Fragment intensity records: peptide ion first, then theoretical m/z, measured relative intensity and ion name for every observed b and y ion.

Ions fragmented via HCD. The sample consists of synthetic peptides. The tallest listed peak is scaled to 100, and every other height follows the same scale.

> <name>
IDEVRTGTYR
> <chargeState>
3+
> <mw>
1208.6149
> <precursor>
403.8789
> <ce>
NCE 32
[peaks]
mz 175.119 intens 13 = y(1)
mz 229.118 intens 3 = b(2)
mz 338.182 intens 2 = y(2)
mz 377.204 intens 2 = y(6)(2+)
mz 426.738 intens 33 = y(7)(2+)
mz 439.230 intens 1 = y(3)
mz 491.259 intens 37 = y(8)(2+)
mz 496.251 intens 7 = y(4)
mz 518.259 intens 2 = b(9)(2+)
mz 548.773 intens 100 = y(9)(2+)
mz 597.299 intens 14 = y(5)

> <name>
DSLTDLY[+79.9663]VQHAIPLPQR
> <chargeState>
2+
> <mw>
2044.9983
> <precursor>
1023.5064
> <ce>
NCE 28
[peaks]
mz 175.119 intens 6 = y(1)
mz 203.066 intens 1 = b(2)
mz 303.178 intens 4 = y(2)
mz 316.150 intens 1 = b(3)
mz 400.230 intens 29 = y(3)
mz 417.198 intens 1 = b(4)
mz 513.314 intens 3 = y(4)
mz 532.225 intens 4 = b(5)
mz 610.367 intens 100 = y(5)
mz 645.309 intens 5 = b(6)
mz 701.356 intens 4 = y(11)(2+)
mz 723.451 intens 22 = y(6)
mz 757.898 intens 13 = y(12)(2+)
mz 794.488 intens 19 = y(7)
mz 815.411 intens 10 = y(13)(2+)
mz 865.935 intens 12 = y(14)(2+)
mz 888.339 intens 6 = b(7)
mz 922.477 intens 4 = y(15)(2+)
mz 931.547 intens 20 = y(8)
mz 965.993 intens 13 = y(16)(2+)
mz 987.407 intens 4 = b(8)
mz 1059.606 intens 14 = y(9)
mz 1115.466 intens 3 = b(9)
mz 1252.525 intens 8 = b(10)
mz 1323.562 intens 16 = b(11)
mz 1401.704 intens 12 = y(11)
mz 1436.646 intens 39 = b(12)
mz 1514.788 intens 3 = y(12)
mz 1646.783 intens 9 = b(14)
mz 1730.863 intens 1 = y(14)

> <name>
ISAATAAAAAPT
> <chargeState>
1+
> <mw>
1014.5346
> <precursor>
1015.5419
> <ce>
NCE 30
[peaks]
mz 201.123 intens 3 = b(2)
mz 217.118 intens 48 = y(2)
mz 272.160 intens 8 = b(3)
mz 288.155 intens 10 = y(3)
mz 343.198 intens 24 = b(4)
mz 444.245 intens 13 = b(5)
mz 515.282 intens 44 = b(6)
mz 586.320 intens 71 = b(7)
mz 657.357 intens 100 = b(8)
mz 728.394 intens 83 = b(9)
mz 799.431 intens 21 = b(10)

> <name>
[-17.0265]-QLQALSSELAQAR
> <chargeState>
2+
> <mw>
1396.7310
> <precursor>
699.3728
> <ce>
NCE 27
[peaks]
mz 175.119 intens 5 = y(1)
mz 225.123 intens 3 = b(2)
mz 246.156 intens 11 = y(2)
mz 353.182 intens 73 = b(3)
mz 374.215 intens 14 = y(3)
mz 424.219 intens 100 = b(4)
mz 445.252 intens 19 = y(4)
mz 537.303 intens 26 = b(5)
mz 558.336 intens 13 = y(5)
mz 587.315 intens 1 = y(11)(2+)
mz 624.335 intens 14 = b(6)
mz 687.378 intens 10 = y(6)
mz 774.410 intens 28 = y(7)
mz 840.410 intens 1 = b(8)
mz 861.442 intens 94 = y(8)
mz 953.494 intens 2 = b(9)
mz 974.527 intens 21 = y(9)
mz 1024.531 intens 1 = b(10)
mz 1045.564 intens 10 = y(10)
mz 1223.627 intens 1 = b(12)

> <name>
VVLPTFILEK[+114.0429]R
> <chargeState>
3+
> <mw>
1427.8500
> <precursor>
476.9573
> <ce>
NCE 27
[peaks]
mz 175.119 intens 5 = y(1)
mz 199.144 intens 50 = b(2)
mz 312.228 intens 8 = b(3)
mz 330.195 intens 9 = y(4)(2+)
mz 386.737 intens 4 = y(5)(2+)
mz 417.257 intens 17 = y(2)
mz 460.272 intens 4 = y(6)(2+)
mz 510.329 intens 3 = b(5)
mz 510.795 intens 4 = y(7)(2+)
mz 546.299 intens 43 = y(3)
mz 559.322 intens 100 = y(8)(2+)
mz 615.864 intens 85 = y(9)(2+)
mz 657.397 intens 20 = b(6)
mz 659.383 intens 77 = y(4)
mz 665.398 intens 1 = y(10)(2+)
mz 770.481 intens 6 = b(7)
mz 772.468 intens 27 = y(5)
mz 919.536 intens 20 = y(6)
mz 1020.584 intens 16 = y(7)
mz 1117.636 intens 7 = y(8)

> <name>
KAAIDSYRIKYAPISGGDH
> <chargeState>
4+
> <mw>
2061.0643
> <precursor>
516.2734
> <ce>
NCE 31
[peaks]
mz 156.077 intens 43 = y(1)
mz 200.139 intens 3 = b(2)
mz 236.593 intens 3 = y(5)(2+)
mz 271.104 intens 5 = y(2)
mz 271.176 intens 1 = b(3)
mz 328.125 intens 6 = y(3)
mz 341.661 intens 40 = y(7)(2+)
mz 377.180 intens 3 = y(8)(2+)
mz 384.261 intens 2 = b(4)
mz 385.147 intens 20 = y(4)
mz 453.246 intens 4 = b(8)(2+)
mz 460.926 intens 5 = b(12)(3+)
mz 472.179 intens 100 = y(5)
mz 493.277 intens 19 = b(13)(3+)
mz 499.287 intens 6 = b(5)
mz 509.788 intens 1 = b(9)(2+)
mz 530.972 intens 7 = b(14)(3+)
mz 573.835 intens 6 = b(10)(2+)
mz 585.263 intens 22 = y(6)
mz 597.972 intens 3 = y(16)(3+)
mz 621.651 intens 8 = y(17)(3+)
mz 636.339 intens 2 = b(18)(3+)
mz 645.330 intens 10 = y(18)(3+)
mz 655.367 intens 6 = b(11)(2+)
mz 682.315 intens 18 = y(7)
mz 690.885 intens 32 = b(12)(2+)
mz 739.412 intens 2 = b(13)(2+)
mz 753.353 intens 2 = y(8)
mz 782.399 intens 2 = y(14)(2+)
mz 839.913 intens 6 = y(15)(2+)
mz 896.455 intens 3 = y(16)(2+)
mz 916.416 intens 2 = y(9)
mz 1018.568 intens 2 = b(9)

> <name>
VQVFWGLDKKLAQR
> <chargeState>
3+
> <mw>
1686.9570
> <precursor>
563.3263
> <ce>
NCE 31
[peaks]
mz 175.119 intens 9 = y(1)
mz 228.134 intens 48 = b(2)
mz 303.178 intens 2 = y(2)
mz 308.200 intens 1 = y(5)(2+)
mz 327.203 intens 8 = b(3)
mz 372.248 intens 4 = y(6)(2+)
mz 374.215 intens 3 = y(3)
mz 474.271 intens 2 = b(4)
mz 486.303 intens 2 = y(8)(2+)
mz 487.299 intens 8 = y(4)
mz 514.814 intens 15 = y(9)(2+)
mz 607.854 intens 34 = y(10)(2+)
mz 615.394 intens 5 = y(5)
mz 660.350 intens 1 = b(5)
mz 681.388 intens 60 = y(11)(2+)
mz 730.922 intens 100 = y(12)(2+)
mz 743.489 intens 7 = y(6)
mz 794.952 intens 16 = y(13)(2+)
mz 858.516 intens 5 = y(7)
mz 971.600 intens 1 = y(8)
mz 1214.700 intens 3 = y(10)

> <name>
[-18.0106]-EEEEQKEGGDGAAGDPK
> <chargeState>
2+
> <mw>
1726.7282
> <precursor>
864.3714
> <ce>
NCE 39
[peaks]
mz 147.113 intens 18 = y(1)
mz 241.082 intens 24 = b(2)
mz 244.166 intens 100 = y(2)
mz 359.193 intens 1 = y(3)
mz 370.124 intens 13 = b(3)
mz 416.214 intens 3 = y(4)
mz 487.251 intens 2 = y(5)
mz 499.167 intens 8 = b(4)
mz 615.310 intens 5 = y(7)
mz 627.226 intens 1 = b(5)
mz 844.380 intens 5 = y(10)
mz 884.363 intens 5 = b(7)
mz 941.385 intens 1 = b(8)
mz 973.422 intens 3 = y(11)
mz 1101.517 intens 1 = y(12)
mz 1113.433 intens 2 = b(10)
mz 1484.577 intens 2 = b(15)

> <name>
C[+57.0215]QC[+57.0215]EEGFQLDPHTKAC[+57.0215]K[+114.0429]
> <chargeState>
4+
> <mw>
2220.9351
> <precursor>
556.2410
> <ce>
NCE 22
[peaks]
mz 261.156 intens 7 = y(1)
mz 289.096 intens 8 = b(2)
mz 319.164 intens 4 = y(7)(3+)
mz 429.716 intens 4 = y(6)(2+)
mz 437.887 intens 9 = y(10)(3+)
mz 449.127 intens 10 = b(3)
mz 478.243 intens 91 = y(7)(2+)
mz 486.910 intens 15 = y(11)(3+)
mz 505.917 intens 7 = y(12)(3+)
mz 535.756 intens 19 = y(8)(2+)
mz 578.170 intens 25 = b(4)
mz 592.298 intens 89 = y(9)(2+)
mz 620.318 intens 4 = y(4)
mz 645.289 intens 8 = y(15)(3+)
mz 656.327 intens 100 = y(10)(2+)
mz 707.212 intens 18 = b(5)
mz 729.862 intens 22 = y(11)(2+)
mz 758.372 intens 33 = y(12)(2+)
mz 764.234 intens 75 = b(6)
mz 911.302 intens 9 = b(7)
mz 955.478 intens 6 = y(7)
mz 1039.361 intens 4 = b(8)

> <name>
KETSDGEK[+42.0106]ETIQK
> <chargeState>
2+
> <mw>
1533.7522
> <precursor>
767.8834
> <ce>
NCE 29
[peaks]
mz 147.113 intens 36 = y(1)
mz 258.145 intens 67 = b(2)
mz 275.171 intens 52 = y(2)
mz 359.193 intens 17 = b(3)
mz 388.255 intens 20 = y(3)
mz 446.225 intens 7 = b(4)
mz 489.303 intens 36 = y(4)
mz 523.735 intens 3 = b(9)(2+)
mz 561.251 intens 50 = b(5)
mz 574.259 intens 13 = b(10)(2+)
mz 639.315 intens 5 = y(11)(2+)
mz 703.836 intens 4 = y(12)(2+)
mz 747.316 intens 20 = b(7)
mz 788.451 intens 19 = y(6)
mz 917.421 intens 23 = b(8)
mz 974.515 intens 73 = y(8)
mz 1046.464 intens 33 = b(9)
mz 1089.542 intens 32 = y(9)
mz 1147.511 intens 33 = b(10)
mz 1176.574 intens 39 = y(10)
mz 1260.595 intens 60 = b(11)
mz 1277.622 intens 100 = y(11)
mz 1388.654 intens 37 = b(12)
mz 1406.665 intens 50 = y(12)

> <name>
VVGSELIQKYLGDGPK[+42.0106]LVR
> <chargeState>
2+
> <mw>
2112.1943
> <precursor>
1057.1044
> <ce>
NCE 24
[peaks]
mz 175.119 intens 13 = y(1)
mz 274.187 intens 2 = y(2)
mz 343.198 intens 1 = b(4)
mz 387.271 intens 2 = y(3)
mz 472.240 intens 3 = b(5)
mz 585.324 intens 19 = b(6)
mz 654.430 intens 6 = y(5)
mz 698.408 intens 18 = b(7)
mz 711.451 intens 100 = y(6)
mz 764.946 intens 6 = y(13)(2+)
mz 821.488 intens 9 = y(14)(2+)
mz 826.467 intens 19 = b(8)
mz 883.500 intens 33 = y(8)
mz 886.009 intens 3 = y(15)(2+)
mz 929.525 intens 2 = y(16)(2+)
mz 954.562 intens 11 = b(9)
mz 958.036 intens 20 = y(17)(2+)
mz 996.584 intens 22 = y(9)
mz 1007.570 intens 6 = y(18)(2+)
mz 1117.625 intens 21 = b(10)
mz 1159.647 intens 43 = y(10)
mz 1230.709 intens 17 = b(11)
mz 1287.731 intens 27 = b(12)
mz 1402.758 intens 51 = b(13)
mz 1415.801 intens 32 = y(12)
mz 1528.885 intens 10 = y(13)

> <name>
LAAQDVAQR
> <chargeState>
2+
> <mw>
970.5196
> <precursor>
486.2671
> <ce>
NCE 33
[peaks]
mz 175.119 intens 9 = y(1)
mz 185.128 intens 53 = b(2)
mz 256.166 intens 8 = b(3)
mz 303.178 intens 6 = y(2)
mz 358.688 intens 6 = y(6)(2+)
mz 374.215 intens 26 = y(3)
mz 384.224 intens 1 = b(4)
mz 394.206 intens 3 = y(7)(2+)
mz 429.725 intens 1 = y(8)(2+)
mz 473.283 intens 35 = y(4)
mz 499.251 intens 1 = b(5)
mz 588.310 intens 75 = y(5)
mz 716.369 intens 44 = y(6)
mz 787.406 intens 100 = y(7)
mz 858.443 intens 47 = y(8)

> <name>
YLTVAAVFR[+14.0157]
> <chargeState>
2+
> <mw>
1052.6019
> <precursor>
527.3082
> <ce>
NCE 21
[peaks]
mz 189.135 intens 1 = y(1)
mz 277.155 intens 49 = b(2)
mz 336.203 intens 5 = y(2)
mz 378.202 intens 17 = b(3)
mz 389.235 intens 10 = y(7)(2+)
mz 435.271 intens 8 = y(3)
mz 445.777 intens 1 = y(8)(2+)
mz 477.271 intens 4 = b(4)
mz 506.309 intens 23 = y(4)
mz 548.308 intens 4 = b(5)
mz 577.346 intens 52 = y(5)
mz 619.345 intens 2 = b(6)
mz 676.414 intens 25 = y(6)
mz 718.413 intens 1 = b(7)
mz 777.462 intens 100 = y(7)
mz 890.546 intens 4 = y(8)